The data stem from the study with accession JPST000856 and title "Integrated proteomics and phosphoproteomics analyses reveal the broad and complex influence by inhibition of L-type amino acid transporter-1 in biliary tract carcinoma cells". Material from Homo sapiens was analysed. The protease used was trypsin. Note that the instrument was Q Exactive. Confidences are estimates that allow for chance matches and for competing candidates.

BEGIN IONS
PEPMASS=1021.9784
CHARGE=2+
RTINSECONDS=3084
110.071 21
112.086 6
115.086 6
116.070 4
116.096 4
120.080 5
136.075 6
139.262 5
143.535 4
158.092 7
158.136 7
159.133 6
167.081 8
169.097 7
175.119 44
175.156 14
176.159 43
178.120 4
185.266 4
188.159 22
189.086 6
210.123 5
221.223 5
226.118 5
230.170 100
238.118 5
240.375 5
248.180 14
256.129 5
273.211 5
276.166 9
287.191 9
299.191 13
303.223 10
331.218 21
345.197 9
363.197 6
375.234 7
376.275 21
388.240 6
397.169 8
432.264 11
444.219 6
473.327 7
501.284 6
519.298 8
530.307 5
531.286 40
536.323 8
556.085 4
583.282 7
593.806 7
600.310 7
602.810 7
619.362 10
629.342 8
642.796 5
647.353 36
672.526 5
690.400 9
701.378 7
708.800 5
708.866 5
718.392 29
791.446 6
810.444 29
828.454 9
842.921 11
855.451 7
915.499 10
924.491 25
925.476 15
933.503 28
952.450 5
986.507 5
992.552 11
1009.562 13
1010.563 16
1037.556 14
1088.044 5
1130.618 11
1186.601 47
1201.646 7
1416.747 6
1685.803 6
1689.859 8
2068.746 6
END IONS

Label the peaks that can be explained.
175.119 -> y1 +R, 276.166 -> y2 +T, 363.197 -> y3 +S, 531.286 -> y5 +PA, 331.218 -> b1 +(+229.16)-T, 432.264 -> b2 +T, 519.298 -> b3 +S, 647.353 -> b4 +Q, 718.392 -> b5 +A, 855.451 -> b6 +H, 158.092 -> y1-NH3, 600.310 -> y6-H3PO4, 810.444 -> y8-H3PO4, 501.284 -> b3-H2O, 629.342 -> b4-H2O, 1037.556 -> b8-H3PO4, 303.223 -> a1, 619.362 -> a4, 690.400 -> a5, 238.118 -> internal PAS-H2O, 256.129 -> internal PAS, 110.071 -> Imm-H, 112.086 -> Imm-R-NH3, 230.170 -> whole tag

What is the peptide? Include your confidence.
(+229.16)-TTSQAHS(+79.97)LPLS(+79.97)PASTR
Confidence: 99%

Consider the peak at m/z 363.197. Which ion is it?
The signal at m/z 363.197 corresponds to y3, namely the last 3 residues (STR), charge 1+.

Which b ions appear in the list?
b1, b2, b3, b4, b5 and b6.

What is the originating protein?
Nuclear factor NF-kappa-B p105 subunit (NFKB1, P19838), residues 897 to 912.